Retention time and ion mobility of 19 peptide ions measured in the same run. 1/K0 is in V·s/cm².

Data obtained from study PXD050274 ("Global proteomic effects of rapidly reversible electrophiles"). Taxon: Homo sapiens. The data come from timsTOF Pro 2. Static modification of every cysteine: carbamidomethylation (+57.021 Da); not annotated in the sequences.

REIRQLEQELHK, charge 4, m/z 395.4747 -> 1/K0 0.711, RT 20.0 min
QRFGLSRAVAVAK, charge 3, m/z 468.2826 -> 1/K0 0.815, RT 22.4 min
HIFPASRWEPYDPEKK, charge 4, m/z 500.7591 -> 1/K0 0.791, RT 27.0 min
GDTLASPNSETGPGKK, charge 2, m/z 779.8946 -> 1/K0 1.008, RT 16.4 min
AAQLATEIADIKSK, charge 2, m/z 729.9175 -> 1/K0 1.050, RT 28.8 min
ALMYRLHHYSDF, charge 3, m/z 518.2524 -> 1/K0 0.769, RT 27.5 min
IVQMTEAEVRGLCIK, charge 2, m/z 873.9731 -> 1/K0 1.150, RT 31.3 min
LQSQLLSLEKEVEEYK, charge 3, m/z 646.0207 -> 1/K0 0.928, RT 39.0 min
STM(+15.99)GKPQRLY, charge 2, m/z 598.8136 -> 1/K0 0.900, RT 16.9 min
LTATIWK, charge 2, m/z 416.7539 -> 1/K0 0.741, RT 29.0 min
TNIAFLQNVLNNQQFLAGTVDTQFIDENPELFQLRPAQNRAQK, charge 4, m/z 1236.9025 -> 1/K0 1.219, RT 50.5 min
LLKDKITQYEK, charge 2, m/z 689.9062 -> 1/K0 1.012, RT 21.2 min
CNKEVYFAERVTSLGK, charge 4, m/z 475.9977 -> 1/K0 0.806, RT 28.9 min
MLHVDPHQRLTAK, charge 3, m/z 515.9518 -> 1/K0 0.837, RT 20.1 min
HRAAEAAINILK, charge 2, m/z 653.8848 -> 1/K0 0.983, RT 23.6 min
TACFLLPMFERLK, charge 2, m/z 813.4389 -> 1/K0 1.114, RT 43.9 min
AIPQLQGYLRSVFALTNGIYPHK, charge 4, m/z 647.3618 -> 1/K0 0.879, RT 49.2 min
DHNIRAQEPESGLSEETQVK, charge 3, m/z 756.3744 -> 1/K0 0.920, RT 21.9 min
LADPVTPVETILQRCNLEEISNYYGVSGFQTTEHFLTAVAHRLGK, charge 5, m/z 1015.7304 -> 1/K0 1.122, RT 54.2 min